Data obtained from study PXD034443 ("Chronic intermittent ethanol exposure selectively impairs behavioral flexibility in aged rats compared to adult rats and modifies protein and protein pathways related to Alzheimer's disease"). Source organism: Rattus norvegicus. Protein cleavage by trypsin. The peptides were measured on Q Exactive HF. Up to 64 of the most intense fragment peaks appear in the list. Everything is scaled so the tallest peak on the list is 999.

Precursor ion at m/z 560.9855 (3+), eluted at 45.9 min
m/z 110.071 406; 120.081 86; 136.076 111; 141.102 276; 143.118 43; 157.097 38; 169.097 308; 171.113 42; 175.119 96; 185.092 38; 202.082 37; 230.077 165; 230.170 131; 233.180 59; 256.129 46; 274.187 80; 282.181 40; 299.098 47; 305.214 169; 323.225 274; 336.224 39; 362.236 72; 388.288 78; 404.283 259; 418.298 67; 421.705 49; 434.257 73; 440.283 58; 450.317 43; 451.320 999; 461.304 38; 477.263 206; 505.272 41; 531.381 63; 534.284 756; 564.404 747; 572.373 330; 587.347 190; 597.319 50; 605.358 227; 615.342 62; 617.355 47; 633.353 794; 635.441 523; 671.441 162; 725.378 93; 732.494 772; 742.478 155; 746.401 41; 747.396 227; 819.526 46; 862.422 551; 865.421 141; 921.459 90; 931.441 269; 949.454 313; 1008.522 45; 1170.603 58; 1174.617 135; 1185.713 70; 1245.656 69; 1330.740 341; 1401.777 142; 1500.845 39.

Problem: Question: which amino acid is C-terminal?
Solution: K (lysine).

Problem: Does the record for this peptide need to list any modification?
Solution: The answer is yes: a TMTpro tag on the N-terminus and a TMTpro tag on K11.

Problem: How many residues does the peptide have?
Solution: Length: 11 residues.

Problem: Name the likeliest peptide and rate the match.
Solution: [+304.2071]-GDGVNDSPALK[+304.2071]
Posterior probability: 99%
Other possibilities: none close

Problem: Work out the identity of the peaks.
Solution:
internal PA-28: 141.102
internal GV: 157.097
internal PA: 169.097
internal SP: 185.092
internal ND-28: 202.082
internal ND: 230.077
internal SPA: 256.129
internal PAL: 282.181
tag ion: 305.214
b1: 362.236
y1: 451.320
b2: 477.263
b3: 534.284
y2: 564.404
a4: 605.358
b4-18: 615.342
b4: 633.353
y3: 635.441
y4: 732.494
b5: 747.396
y5: 819.526
b6: 862.422
a7: 921.459
b7-18: 931.441
b7: 949.454